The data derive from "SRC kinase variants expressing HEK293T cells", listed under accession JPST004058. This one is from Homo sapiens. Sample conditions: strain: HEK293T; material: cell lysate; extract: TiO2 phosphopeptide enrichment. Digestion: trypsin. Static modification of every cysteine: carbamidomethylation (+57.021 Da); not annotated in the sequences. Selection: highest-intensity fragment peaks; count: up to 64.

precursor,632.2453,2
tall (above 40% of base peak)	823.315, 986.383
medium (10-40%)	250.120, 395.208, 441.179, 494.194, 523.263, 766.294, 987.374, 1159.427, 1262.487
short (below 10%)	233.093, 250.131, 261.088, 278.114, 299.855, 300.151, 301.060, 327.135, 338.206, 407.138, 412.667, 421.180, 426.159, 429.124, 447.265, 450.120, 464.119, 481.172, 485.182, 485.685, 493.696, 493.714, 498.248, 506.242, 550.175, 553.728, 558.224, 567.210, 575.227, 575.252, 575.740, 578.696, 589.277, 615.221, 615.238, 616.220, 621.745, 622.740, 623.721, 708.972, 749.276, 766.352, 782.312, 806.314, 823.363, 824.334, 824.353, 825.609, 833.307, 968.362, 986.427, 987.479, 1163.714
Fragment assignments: y3 at 395.208; y4 at 523.263; y5 at 766.294; y6 at 823.315; y7 at 986.383; y7 2+ at 493.696; y8 2+ at 575.227; b2 at 278.114; b3 at 441.179; y4-NH3 at 506.242; y5-NH3 at 749.276; y7-NH3 2+ at 485.182; b2-NH3 at 261.088; b4-NH3 at 481.172; a2 at 250.120; internal GY[Phospho] at 301.060; internal YY at 327.135; y7-NH3 2+ isotope at 485.685
Best candidate: NYYGY[Phospho]QGYR (secure, 99%)
Formula: C55H71N14O19P; Mass error: +0.2 ppm; Intensity explained: 49%; Observed mass: 1262.476 Da; Order taken from the database: G7-R9